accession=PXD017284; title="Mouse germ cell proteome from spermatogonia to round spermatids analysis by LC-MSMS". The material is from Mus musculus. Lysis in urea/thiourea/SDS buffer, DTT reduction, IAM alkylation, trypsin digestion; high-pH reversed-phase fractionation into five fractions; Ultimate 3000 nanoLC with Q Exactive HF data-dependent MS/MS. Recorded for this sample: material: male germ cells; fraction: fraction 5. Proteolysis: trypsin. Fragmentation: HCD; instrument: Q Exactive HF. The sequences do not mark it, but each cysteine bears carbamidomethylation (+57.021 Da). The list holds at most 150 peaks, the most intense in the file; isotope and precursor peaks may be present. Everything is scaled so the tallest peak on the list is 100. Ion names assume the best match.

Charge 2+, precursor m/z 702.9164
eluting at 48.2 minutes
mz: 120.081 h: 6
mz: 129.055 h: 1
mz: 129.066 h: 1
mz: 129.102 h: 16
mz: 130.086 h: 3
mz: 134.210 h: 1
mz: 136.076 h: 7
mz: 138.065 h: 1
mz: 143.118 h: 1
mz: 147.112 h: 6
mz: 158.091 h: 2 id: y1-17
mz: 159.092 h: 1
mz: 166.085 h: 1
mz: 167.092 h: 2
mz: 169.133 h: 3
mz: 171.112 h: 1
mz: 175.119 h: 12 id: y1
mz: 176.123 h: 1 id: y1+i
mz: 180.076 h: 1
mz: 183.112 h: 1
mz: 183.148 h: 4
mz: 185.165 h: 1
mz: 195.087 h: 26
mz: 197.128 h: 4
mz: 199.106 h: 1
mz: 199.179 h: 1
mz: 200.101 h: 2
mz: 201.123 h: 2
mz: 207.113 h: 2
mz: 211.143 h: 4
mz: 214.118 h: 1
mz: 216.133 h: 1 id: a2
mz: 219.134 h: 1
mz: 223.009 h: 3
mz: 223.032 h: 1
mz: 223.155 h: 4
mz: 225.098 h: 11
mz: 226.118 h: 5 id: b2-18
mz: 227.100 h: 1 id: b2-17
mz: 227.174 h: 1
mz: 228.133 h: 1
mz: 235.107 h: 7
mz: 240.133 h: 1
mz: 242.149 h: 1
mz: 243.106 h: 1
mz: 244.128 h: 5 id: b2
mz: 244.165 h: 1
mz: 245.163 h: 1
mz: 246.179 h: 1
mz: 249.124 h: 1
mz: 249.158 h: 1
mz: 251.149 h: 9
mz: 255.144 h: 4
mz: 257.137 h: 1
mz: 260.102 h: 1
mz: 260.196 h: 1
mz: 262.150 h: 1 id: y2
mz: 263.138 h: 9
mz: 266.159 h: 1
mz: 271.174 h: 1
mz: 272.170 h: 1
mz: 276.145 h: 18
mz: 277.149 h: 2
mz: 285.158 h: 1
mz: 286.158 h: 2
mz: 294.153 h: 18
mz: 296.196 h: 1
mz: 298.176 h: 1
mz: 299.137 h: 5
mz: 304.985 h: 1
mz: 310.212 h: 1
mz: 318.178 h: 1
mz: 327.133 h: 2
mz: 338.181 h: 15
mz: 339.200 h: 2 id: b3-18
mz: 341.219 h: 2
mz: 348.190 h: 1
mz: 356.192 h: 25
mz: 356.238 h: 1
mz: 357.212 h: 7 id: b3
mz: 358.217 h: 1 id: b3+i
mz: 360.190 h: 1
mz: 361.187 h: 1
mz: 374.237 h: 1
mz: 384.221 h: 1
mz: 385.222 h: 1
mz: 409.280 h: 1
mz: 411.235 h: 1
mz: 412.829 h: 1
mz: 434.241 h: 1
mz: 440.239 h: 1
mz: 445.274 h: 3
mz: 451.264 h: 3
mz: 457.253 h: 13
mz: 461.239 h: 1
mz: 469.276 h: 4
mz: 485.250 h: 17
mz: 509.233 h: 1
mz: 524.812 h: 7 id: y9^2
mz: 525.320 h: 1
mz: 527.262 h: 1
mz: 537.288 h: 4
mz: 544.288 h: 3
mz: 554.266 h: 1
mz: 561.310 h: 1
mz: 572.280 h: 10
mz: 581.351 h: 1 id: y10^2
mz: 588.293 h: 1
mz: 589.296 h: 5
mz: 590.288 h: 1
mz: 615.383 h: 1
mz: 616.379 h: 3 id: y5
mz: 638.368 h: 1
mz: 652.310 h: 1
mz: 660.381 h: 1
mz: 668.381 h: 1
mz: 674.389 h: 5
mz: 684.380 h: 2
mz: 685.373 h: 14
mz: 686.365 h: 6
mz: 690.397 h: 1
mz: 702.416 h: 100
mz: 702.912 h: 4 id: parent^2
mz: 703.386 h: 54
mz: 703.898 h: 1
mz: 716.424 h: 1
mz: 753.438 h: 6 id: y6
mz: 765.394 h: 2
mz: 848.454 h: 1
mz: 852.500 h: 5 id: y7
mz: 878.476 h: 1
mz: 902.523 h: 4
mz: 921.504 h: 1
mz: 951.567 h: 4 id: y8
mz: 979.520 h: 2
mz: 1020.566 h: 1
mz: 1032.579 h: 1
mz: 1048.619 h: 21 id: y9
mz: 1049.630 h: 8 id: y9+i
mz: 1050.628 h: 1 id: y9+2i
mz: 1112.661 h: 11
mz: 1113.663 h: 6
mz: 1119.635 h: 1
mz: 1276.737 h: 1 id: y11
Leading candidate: KDIPVVHQLLSR
Certainty: 0.99
Formula: C63H109N19O17 | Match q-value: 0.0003 | From protein: Glycylpeptide N-tetradecanoyltransferase 1 (Nmt1, O70310) | Protein positions: 344-355 | Organism: Mus musculus | Measured neutral mass: 1403.818 Da | Order taken from the database: Q8-L10
Probable co-eluting peptide: YYVTIIDAPGHR, charge 2, m/z 702.87; its peaks: 327.133 -> b2; 537.288 -> y5; 652.310 -> y6; 765.394 -> y7; 878.476 -> y8